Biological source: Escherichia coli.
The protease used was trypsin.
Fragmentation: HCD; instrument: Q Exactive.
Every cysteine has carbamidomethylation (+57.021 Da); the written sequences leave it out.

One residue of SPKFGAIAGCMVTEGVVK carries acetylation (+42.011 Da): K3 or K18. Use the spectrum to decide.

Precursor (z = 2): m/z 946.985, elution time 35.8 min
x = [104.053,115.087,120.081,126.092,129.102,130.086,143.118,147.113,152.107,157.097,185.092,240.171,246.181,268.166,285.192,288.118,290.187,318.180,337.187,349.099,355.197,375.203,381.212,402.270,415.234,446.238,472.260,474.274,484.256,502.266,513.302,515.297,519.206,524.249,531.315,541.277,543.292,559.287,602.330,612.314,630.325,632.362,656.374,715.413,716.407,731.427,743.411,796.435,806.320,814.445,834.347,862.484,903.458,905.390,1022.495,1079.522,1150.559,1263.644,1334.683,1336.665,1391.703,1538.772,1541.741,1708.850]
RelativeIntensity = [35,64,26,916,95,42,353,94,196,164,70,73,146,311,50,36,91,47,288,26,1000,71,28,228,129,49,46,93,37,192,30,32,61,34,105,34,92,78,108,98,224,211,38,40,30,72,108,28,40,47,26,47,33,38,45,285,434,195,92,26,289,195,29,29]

Site: K3. Peptide: SPK[Acetyl]FGAIAGCMVTEGVVK. On the basis of b3 at 355.197, y11 at 1150.559 and y14 at 1391.703, the site that fits is K3, not K18.

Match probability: 90%
Identified fragments: 104.053 -> Imm-M, 120.081 -> Imm-F, 126.092 -> Imm-K(ac)-NH3, 129.102 -> y1-H2O, 130.086 -> y1-NH3, 143.118 -> Imm-K(ac), 147.113 -> y1, 157.097 -> a2, 185.092 -> b2, 240.171 -> int(PK[Acetyl]-CO), 246.181 -> y2, 268.166 -> int(PK[Acetyl]), 288.118 -> int(TEG), 290.187 -> int(K[Acetyl]F-CO), 318.180 -> int(K[Acetyl]F), 337.187 -> b3-H2O, 349.099 -> int(GCM), 355.197 -> b3, 375.203 -> int(K[Acetyl]FG), 402.270 -> y4, 415.234 -> int(PK[Acetyl]F), 446.238 -> int(K[Acetyl]FGA), 474.274 -> a4, 484.256 -> b4-H2O, 502.266 -> b4, 513.302 -> y5-H2O, 531.315 -> y5, 541.277 -> b5-H2O, 543.292 -> int(PK[Acetyl]FGA), 559.287 -> b5, 602.330 -> a6, 612.314 -> b6-H2O, 630.325 -> b6, 632.362 -> y6, 656.374 -> int(PK[Acetyl]FGAI), 715.413 -> a7, 731.427 -> y7, 743.411 -> b7, 796.435 -> b8-H2O, 814.445 -> b8, 1022.495 -> y9, 1079.522 -> y10, 1150.559 -> y11, 1263.644 -> y12, 1334.683 -> y13, 1391.703 -> y14, 1538.772 -> y15